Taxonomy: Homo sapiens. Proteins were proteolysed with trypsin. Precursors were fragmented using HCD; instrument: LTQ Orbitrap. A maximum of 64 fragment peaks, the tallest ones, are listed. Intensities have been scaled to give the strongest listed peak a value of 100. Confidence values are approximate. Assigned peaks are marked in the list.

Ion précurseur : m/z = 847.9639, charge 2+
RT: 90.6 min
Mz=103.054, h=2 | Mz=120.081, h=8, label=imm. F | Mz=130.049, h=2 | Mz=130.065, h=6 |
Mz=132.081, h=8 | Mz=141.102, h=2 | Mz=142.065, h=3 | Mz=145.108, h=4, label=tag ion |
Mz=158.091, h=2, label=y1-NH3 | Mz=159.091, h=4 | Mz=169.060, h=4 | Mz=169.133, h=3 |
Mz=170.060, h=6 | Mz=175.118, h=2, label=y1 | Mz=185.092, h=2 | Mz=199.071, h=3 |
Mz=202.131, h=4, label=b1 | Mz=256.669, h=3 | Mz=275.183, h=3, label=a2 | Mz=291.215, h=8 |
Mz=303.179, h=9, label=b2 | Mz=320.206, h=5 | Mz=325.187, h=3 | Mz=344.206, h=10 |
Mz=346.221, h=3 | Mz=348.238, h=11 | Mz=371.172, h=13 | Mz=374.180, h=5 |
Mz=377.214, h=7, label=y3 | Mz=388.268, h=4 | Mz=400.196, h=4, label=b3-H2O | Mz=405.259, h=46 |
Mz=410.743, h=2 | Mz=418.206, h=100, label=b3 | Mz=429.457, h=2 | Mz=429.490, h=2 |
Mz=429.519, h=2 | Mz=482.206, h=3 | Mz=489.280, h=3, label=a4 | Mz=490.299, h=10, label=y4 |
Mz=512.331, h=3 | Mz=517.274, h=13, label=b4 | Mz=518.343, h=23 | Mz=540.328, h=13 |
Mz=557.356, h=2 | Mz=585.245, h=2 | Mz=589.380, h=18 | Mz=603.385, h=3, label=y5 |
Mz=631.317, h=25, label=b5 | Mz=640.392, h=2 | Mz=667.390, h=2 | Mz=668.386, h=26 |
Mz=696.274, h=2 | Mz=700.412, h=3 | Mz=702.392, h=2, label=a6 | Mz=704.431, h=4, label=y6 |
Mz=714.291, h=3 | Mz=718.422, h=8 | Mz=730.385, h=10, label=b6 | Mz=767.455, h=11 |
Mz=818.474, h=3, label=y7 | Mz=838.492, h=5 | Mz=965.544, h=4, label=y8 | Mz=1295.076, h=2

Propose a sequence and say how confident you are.
[iTRAQ4plex]-GTDVNVFNTILTTR [99%]

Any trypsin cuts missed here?
Missed sites: 0.

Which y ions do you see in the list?
y1, y3, y4, y5, y6, y7 and y8.